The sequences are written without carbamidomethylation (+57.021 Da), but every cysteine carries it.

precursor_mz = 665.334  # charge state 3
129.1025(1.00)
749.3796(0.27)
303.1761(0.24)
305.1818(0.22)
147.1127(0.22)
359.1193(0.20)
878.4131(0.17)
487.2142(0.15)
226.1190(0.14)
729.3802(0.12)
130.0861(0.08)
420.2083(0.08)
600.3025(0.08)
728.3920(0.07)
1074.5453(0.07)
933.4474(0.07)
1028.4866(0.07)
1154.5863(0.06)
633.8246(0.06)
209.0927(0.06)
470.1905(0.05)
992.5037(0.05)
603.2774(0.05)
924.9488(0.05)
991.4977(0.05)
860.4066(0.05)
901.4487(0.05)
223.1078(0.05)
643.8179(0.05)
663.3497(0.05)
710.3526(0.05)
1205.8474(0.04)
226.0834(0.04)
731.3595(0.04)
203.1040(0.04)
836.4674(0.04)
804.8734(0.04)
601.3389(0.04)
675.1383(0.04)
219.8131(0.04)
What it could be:
#1 KNEDLKQM[+15.9949]LESNKDSAK [99%]
Modifications: oxidation on M8 | Chemical formula: C81H140N24O32S | Matched intensity: 71% | Backbone bonds with an ion: 10 of 16 | Taxon: Homo sapiens | Neutral mass: 1992.980 Da | Order not fixed by the main ion series: N2-D4, Q7-M8, S11-K13, S15-A16
Fragment annotation:
  147.11 y1
  305.18 y3
  420.21 y4
  749.38 y7
  878.41 y8
  991.50 y9
  933.45 y16^2+
  487.21 b4
  600.30 b5
  728.39 b6
  129.10 y1-H2O
  130.09 y1-NH3
  860.41 y8-H2O
  1074.55 y10-CH4SO
  901.45 y16-CH4SO^2+
  226.12 b2-NH3
  470.19 b4-NH3
  359.12 NED internal
  992.50 y9 iso1

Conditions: Taxonomy: Homo sapiens. Proteins were cut into peptides with trypsin. The data were collected using HCD fragmentation.